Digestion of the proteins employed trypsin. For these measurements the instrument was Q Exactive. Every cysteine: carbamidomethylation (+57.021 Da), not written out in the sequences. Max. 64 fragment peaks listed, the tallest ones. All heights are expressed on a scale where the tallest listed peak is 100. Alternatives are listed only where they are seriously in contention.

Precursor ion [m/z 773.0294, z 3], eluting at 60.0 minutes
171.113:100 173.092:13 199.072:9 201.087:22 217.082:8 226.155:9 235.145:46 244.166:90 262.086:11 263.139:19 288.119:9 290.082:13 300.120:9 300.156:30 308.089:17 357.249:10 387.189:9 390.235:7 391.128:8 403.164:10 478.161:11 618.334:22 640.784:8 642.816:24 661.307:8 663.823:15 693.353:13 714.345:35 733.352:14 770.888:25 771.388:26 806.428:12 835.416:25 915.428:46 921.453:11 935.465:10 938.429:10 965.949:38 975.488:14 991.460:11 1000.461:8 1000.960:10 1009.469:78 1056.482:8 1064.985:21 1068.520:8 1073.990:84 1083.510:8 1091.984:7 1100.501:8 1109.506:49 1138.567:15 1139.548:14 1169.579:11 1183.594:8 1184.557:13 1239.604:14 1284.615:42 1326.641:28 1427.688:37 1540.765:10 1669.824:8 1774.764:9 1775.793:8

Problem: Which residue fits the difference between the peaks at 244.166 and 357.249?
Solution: The match is leucine or isoleucine (L/I): gap 113.083, residue mass 113.084.

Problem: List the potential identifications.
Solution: VAESTCELTSTYNKDTCLPK - very high

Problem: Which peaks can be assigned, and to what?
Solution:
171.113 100 b(2)
173.092 13 internal AE-CO
199.072 9 internal ES-H2O
201.087 22 internal AE
217.082 8 internal ES
226.155 9 y(2)-H2O
235.145 46 ?
244.166 90 y(2)
262.086 11 internal TC
263.139 19 ?
288.119 9 internal AES
290.082 13 internal CE
300.120 9 ?
300.156 30 b(3)
308.089 17 ?
357.249 10 y(3)
387.189 9 b(4)
390.235 7 ?
391.128 8 internal TCE
403.164 10 internal CEL
478.161 11 internal ESTC
618.334 22 y(5)
640.784 8 ?
642.816 24 ?
661.307 8 ?
663.823 15 y(11)^2+
693.353 13 ?
714.345 35 y(12)^2+
733.352 14 y(6)
770.888 25 y(13)^2+
771.388 26 y(13)^2+ iso1
806.428 12 ?
835.416 25 y(14)^2+
915.428 46 y(15)^2+
921.453 11 ?
935.465 10 ?
938.429 10 ?
965.949 38 y(16)^2+
975.488 14 y(8)
991.460 11 ?
1000.461 8 y(17)-H2O^2+
1000.960 10 y(17)-NH3^2+
1009.469 78 y(17)^2+
1056.482 8 ?
1064.985 21 y(18)-H2O^2+
1068.520 8 ?
1073.990 84 y(18)^2+
1083.510 8 ?
1091.984 7 ?
1100.501 8 y(19)-H2O^2+
1109.506 49 y(19)^2+
1138.567 15 y(9)
1139.548 14 ?
1169.579 11 ?
1183.594 8 ?
1184.557 13 ?
1239.604 14 y(10)
1284.615 42 ?
1326.641 28 y(11)
1427.688 37 y(12)
1540.765 10 y(13)
1669.824 8 y(14)
1774.764 9 ?
1775.793 8 ?

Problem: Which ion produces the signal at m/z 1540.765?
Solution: At m/z 1540.765: y(13), corresponding to the last 13 residues (LTSTYNKDTCLPK), charge 1+.

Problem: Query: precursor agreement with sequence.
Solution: By calculation the m/z is 773.0277, which means an error of +2.2 ppm.

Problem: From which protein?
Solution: Salivary cystatin-L (IscW_ISCW018603, B7PKZ2, Ixodes scapularis), residues 84 to 103 (not unique: other genes encoding it, 1).